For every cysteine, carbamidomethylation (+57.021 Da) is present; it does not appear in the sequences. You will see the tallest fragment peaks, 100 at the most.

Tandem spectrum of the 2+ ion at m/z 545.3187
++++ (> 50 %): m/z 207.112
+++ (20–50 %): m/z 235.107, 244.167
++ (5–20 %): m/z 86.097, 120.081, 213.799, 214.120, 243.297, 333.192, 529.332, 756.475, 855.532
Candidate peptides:
1) SFVNIIATPK, 90%
Modified residues: none | Monoisotopic mass: 1088.6230 Da | Bond coverage: 4 of 9 | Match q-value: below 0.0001 | Neutral mass: 1088.623 Da | Order not shown by the fragments: S1-F2, N4-I5, I6-T8, P9-K10
Assignments:
ion	m/z
y2+ +PK	244.17
y5+ +IAT	529.33
y7+ +NI	756.48
y8+ +V	855.53
b2+ +SF	235.11
a2+	207.11
int VN	214.12
imm. L/I	86.10
imm. F	120.08

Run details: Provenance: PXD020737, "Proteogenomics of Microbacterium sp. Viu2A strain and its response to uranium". The sample was taken from Microbacterium sp. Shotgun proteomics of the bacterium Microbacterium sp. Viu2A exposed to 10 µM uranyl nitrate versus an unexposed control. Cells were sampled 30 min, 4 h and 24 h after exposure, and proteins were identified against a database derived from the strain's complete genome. Protease used: trypsin. For these measurements the instrument was Q Exactive HF.